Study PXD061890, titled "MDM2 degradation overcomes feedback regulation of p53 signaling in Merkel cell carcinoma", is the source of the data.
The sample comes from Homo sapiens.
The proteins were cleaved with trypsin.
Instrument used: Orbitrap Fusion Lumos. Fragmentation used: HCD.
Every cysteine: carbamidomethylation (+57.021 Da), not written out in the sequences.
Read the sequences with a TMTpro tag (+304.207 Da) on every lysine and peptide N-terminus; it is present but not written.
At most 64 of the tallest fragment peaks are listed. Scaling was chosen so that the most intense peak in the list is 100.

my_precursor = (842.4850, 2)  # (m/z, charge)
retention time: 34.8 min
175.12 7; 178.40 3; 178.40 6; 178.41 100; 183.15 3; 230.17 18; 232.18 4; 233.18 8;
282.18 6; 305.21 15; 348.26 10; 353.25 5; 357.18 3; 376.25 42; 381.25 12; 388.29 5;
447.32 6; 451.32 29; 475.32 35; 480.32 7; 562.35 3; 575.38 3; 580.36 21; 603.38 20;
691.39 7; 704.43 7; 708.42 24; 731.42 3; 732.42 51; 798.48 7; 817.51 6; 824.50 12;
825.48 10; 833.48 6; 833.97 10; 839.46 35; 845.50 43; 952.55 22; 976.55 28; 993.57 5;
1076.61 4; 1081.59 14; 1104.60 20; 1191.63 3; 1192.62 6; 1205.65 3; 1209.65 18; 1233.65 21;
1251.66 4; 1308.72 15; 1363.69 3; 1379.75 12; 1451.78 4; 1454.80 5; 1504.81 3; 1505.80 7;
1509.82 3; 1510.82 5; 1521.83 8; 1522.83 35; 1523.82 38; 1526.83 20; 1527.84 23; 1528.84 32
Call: AVQEIMQEK
ID confidence: 0.99
PTMs: only the fixed ones; Formula: C61[13C]14H128N14[15N]4O22S; Mass error: +1.9 ppm; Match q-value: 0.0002; From protein: Trifunctional purine biosynthetic protein adenosine-3 (GART, P22102); Protein's organism: Homo sapiens; Neutral mass: 1682.955 Da; Stretches of unproven order: none
Identified fragments:
m/z 305.21: cleaved tag
m/z 348.26: a1
m/z 357.18: int VQE
m/z 376.25: b1
m/z 447.32: a2
m/z 451.32: y1
m/z 475.32: b2
m/z 562.35: y2-18
m/z 575.38: a3
m/z 580.36: y2
m/z 603.38: b3
m/z 691.39: y3-17
m/z 704.43: a4
m/z 708.42: y3
m/z 732.42: b4
m/z 817.51: a5
m/z 833.48: prec-18^2+
m/z 833.97: prec-17^2+
m/z 839.46: y4
m/z 845.50: b5
m/z 952.55: y5
m/z 976.55: b6
m/z 1076.61: a7
m/z 1081.59: y6
m/z 1104.60: b7
m/z 1191.63: y7-18
m/z 1192.62: y7-17
m/z 1205.65: a8
m/z 1209.65: y7
m/z 1233.65: b8
m/z 1308.72: y8